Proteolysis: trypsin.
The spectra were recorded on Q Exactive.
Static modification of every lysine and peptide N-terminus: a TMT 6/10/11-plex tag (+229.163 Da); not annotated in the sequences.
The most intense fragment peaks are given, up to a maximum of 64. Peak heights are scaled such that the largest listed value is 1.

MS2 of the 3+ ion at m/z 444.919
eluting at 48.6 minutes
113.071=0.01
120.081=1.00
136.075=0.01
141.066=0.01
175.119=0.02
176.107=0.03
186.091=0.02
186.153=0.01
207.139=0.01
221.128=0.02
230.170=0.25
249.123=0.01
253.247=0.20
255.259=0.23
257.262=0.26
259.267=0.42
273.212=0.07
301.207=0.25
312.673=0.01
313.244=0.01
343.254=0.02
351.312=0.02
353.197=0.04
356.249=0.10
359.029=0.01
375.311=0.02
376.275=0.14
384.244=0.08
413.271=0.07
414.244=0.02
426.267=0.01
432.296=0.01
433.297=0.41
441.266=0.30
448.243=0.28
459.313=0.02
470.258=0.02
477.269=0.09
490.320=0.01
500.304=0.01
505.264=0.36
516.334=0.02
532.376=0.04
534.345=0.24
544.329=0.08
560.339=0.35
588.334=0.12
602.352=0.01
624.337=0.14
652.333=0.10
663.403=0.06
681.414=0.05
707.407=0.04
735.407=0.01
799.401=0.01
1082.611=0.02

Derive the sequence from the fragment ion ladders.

The precursor sits at m/z 444.919 with charge 3+, so the neutral mass is 1331.735 Da.

y ions: C-terminus first, starting mass water plus a proton (19.018):
y1 376.275: +357.257 = K(+229.16)
y2 433.297: +57.022 = G
y3 534.345: +101.048 = T
y4 681.414: +147.069 = F
From the end of the y ladder to the whole peptide (MH+): 651.33 = an unread stretch

b ions read from the N-terminal end; the starting point is a proton (1.007):
b1 301.207: +300.200 = A with the terminal +229.16
b2 448.243: +147.036 = M(+15.99)
b3 505.264: +57.021 = G
b4 652.333: +147.069 = F
b5 799.401: +147.068 = F
Interval from the last b ion to the full peptide (MH+ less H2O): 515.33 = an unread stretch

AM(+15.99)GFFTGK, calculated mass 1331.731 Da, is the peptide that was matched.

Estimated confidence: 0.99
Fragment ions:
m/z 376.28: y1
m/z 433.30: y2
m/z 534.35: y3
m/z 681.41: y4
m/z 301.21: b1
m/z 448.24: b2
m/z 505.26: b3
m/z 652.33: b4
m/z 799.40: b5
m/z 516.33: y3-H2O
m/z 663.40: y4-H2O
m/z 384.24: b2-CH4SO
m/z 441.27: b3-CH4SO
m/z 588.33: b4-CH4SO
m/z 735.41: b5-CH4SO
m/z 273.21: a1
m/z 477.27: a3
m/z 624.34: a4
m/z 221.13: internal FT-CO
m/z 249.12: internal FT
m/z 120.08: imm(F)
m/z 230.17: cleaved tag